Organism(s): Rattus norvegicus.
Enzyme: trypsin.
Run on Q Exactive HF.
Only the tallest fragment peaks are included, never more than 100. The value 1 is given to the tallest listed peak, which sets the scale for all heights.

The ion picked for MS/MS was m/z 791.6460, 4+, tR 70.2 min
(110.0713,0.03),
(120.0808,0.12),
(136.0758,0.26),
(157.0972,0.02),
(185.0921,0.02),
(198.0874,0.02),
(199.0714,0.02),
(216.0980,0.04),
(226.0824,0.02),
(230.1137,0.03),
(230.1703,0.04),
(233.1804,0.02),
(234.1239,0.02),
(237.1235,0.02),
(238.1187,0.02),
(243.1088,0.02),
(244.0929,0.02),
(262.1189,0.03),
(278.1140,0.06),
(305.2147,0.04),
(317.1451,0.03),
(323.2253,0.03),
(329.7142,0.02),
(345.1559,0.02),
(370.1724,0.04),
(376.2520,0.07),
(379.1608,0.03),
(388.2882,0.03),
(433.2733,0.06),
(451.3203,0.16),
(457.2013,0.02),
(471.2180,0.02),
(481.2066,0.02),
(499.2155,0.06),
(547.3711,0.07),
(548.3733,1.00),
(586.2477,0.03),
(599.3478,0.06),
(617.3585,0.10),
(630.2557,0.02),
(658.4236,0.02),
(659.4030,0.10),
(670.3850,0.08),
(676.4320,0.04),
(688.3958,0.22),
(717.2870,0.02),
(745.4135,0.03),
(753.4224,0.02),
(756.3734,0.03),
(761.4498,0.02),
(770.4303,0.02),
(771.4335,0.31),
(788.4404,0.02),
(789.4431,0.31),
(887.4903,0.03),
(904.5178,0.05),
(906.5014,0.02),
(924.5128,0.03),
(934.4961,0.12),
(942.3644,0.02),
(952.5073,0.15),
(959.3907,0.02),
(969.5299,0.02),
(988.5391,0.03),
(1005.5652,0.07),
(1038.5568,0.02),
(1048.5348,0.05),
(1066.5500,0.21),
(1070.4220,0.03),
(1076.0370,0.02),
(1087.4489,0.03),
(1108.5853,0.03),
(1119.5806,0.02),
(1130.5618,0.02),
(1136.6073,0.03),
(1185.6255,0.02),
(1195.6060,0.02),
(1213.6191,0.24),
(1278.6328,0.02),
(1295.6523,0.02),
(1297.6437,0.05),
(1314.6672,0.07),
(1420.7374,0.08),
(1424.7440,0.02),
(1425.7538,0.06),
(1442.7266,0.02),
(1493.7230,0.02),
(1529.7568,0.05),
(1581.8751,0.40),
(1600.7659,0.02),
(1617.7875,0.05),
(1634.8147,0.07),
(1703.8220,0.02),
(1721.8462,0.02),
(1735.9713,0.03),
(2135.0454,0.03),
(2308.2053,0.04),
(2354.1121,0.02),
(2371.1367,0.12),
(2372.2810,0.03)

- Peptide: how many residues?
  Number of residues: 24.

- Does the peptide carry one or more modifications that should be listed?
  Yes. On the peptide: a TMTpro tag on the N-terminus and a TMTpro tag on K24.

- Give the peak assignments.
  451.3203: y1
548.3733: y2
676.4320: y3
904.5178: y5
1005.5652: y6
1136.6073: y7
1634.8147: y12
1721.8462: y13
376.2520: b1
433.2733: b2
617.3585: b4
688.3958: b5
789.4431: b6
952.5073: b7
1066.5500: b8
1213.6191: b9
1314.6672: b10
1442.7266: b11
1529.7568: b12
658.4236: y3-H2O
659.4030: y3-NH3
887.4903: y5-NH3
988.5391: y6-NH3
1119.5806: y7-NH3
1617.7875: y12-NH3
1703.8220: y13-H2O
599.3478: b4-H2O
670.3850: b5-H2O
771.4335: b6-H2O
934.4961: b7-H2O
1048.5348: b8-H2O
1195.6060: b9-H2O
1297.6437: b10-NH3
761.4498: a6
924.5128: a7
1038.5568: a8
1185.6255: a9
157.0972: int. PS-CO
185.0921: int. PS
198.0874: int. QS-H2O
216.0980: int. QS
226.0824: int. NE-H2O
230.1137: int. TQ
234.1239: int. NF-CO
243.1088: int. NQ
244.0929: int. NE
262.1189: int. NF
278.1140: int. YN
317.1451: int. TQS
370.1724: int. PSAN
379.1608: int. TYN
499.2155: int. PSANE
630.2557: int. PSANEM
120.0808: Imm-F
136.0758: Imm-Y
305.2147: cleaved tag

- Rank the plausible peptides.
  (tmtpro)-AGPSATYNFTQSPSANEMTNNQPK(tmtpro)
Confidence in the match: 99%

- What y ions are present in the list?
  y1, y2, y3, y5, y6, y7, y12 and y13.

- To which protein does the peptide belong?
  Melanoma-associated antigen D1 (Maged1, Q9ES73), residues 157 to 180.

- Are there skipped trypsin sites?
  No, none.

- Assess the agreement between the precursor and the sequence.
  The calculated value is m/z 791.6457, and the resulting error is +0.4 ppm.